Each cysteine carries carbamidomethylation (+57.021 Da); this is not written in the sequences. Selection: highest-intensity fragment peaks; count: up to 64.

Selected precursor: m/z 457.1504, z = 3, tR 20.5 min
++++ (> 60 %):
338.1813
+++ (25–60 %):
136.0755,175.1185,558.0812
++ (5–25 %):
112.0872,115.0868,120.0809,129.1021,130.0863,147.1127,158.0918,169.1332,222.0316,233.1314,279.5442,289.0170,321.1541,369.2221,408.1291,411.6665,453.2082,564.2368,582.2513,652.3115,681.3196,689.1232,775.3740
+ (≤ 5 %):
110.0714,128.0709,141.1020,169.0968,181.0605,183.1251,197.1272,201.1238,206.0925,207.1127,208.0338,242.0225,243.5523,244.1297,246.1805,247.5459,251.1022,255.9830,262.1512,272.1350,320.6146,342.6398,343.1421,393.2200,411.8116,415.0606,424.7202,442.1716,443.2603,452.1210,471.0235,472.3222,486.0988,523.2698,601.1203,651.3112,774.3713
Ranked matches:
* NM(ox)QDMVEDYR, carrying an iron(III) ion in place of three protons (+52.911 Da) at an undetermined site: medium
* NMQDM(ox)VEDYR with an iron(III) ion in place of three protons (+52.911 Da); the site is not settled: very low
These differ only in where the modification sits.
Taxon: Homo sapiens
Assigned peaks (top candidate): 338.1813 [y2] | 175.1185 [y1] | 558.0812 [b4] | 136.0755 [immonium Y] | 582.2513 [y4] | 453.2082 [y3] | 689.1232 [b5] | 564.2368 [y4-H2O] | 321.1541 [y2-NH3] | 158.0918 [y1-NH3] | 681.3196 [y5] | 112.0872 [immonium R-NH3]

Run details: Cleaved with trypsin. For these measurements the instrument was Q Exactive and fragmentation was done by HCD.